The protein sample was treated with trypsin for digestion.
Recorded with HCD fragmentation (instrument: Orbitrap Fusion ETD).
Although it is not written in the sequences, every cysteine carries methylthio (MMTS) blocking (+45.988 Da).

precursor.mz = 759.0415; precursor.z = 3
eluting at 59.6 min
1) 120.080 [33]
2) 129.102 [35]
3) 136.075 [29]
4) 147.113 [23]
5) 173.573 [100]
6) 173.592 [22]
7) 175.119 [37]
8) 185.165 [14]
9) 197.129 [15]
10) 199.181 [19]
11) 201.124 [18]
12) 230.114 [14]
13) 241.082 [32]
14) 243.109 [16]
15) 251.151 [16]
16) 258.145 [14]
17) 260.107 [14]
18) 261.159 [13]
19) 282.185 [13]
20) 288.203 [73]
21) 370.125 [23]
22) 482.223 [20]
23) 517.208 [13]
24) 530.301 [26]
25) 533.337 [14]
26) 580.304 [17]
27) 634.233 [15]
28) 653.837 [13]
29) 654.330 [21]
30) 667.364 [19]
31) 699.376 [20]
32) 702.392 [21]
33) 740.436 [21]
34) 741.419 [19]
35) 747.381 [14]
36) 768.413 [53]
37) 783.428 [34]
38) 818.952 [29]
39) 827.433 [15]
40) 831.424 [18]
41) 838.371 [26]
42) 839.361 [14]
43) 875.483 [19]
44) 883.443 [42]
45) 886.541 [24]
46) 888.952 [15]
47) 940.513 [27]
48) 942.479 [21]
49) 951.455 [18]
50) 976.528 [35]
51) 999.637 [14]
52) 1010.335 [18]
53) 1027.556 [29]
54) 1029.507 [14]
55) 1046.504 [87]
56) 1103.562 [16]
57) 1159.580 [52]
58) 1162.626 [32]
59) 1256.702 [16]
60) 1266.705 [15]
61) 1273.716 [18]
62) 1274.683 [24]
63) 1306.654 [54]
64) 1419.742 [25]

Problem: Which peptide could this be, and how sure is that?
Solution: QEELNNQLFLYDTHQNLR
Reliability: 99%

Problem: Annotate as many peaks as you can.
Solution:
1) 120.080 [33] [Imm-F]
2) 129.102 [35] [?]
3) 136.075 [29] [Imm-Y]
4) 147.113 [23] [?]
5) 173.573 [100] [?]
6) 173.592 [22] [?]
7) 175.119 [37] [y1]
8) 185.165 [14] [?]
9) 197.129 [15] [?]
10) 199.181 [19] [?]
11) 201.124 [18] [?]
12) 230.114 [14] [a2]
13) 241.082 [32] [b2-NH3]
14) 243.109 [16] [int. NQ]
15) 251.151 [16] [?]
16) 258.145 [14] [?]
17) 260.107 [14] [?]
18) 261.159 [13] [int. LF]
19) 282.185 [13] [?]
20) 288.203 [73] [y2]
21) 370.125 [23] [b3-NH3]
22) 482.223 [20] [b4-H2O]
23) 517.208 [13] [int. YDTH]
24) 530.301 [26] [y4]
25) 533.337 [14] [?]
26) 580.304 [17] [?]
27) 634.233 [15] [?]
28) 653.837 [13] [y10++]
29) 654.330 [21] [?]
30) 667.364 [19] [y5]
31) 699.376 [20] [?]
32) 702.392 [21] [?]
33) 740.436 [21] [?]
34) 741.419 [19] [?]
35) 747.381 [14] [?]
36) 768.413 [53] [y6]
37) 783.428 [34] [?]
38) 818.952 [29] [?]
39) 827.433 [15] [?]
40) 831.424 [18] [y13++]
41) 838.371 [26] [b7-H2O]
42) 839.361 [14] [b7-NH3]
43) 875.483 [19] [?]
44) 883.443 [42] [y7]
45) 886.541 [24] [?]
46) 888.952 [15] [?]
47) 940.513 [27] [?]
48) 942.479 [21] [?]
49) 951.455 [18] [b8-H2O]
50) 976.528 [35] [?]
51) 999.637 [14] [?]
52) 1010.335 [18] [?]
53) 1027.556 [29] [?]
54) 1029.507 [14] [?]
55) 1046.504 [87] [y8]
56) 1103.562 [16] [?]
57) 1159.580 [52] [y9]
58) 1162.626 [32] [?]
59) 1256.702 [16] [?]
60) 1266.705 [15] [?]
61) 1273.716 [18] [?]
62) 1274.683 [24] [?]
63) 1306.654 [54] [y10]
64) 1419.742 [25] [y11]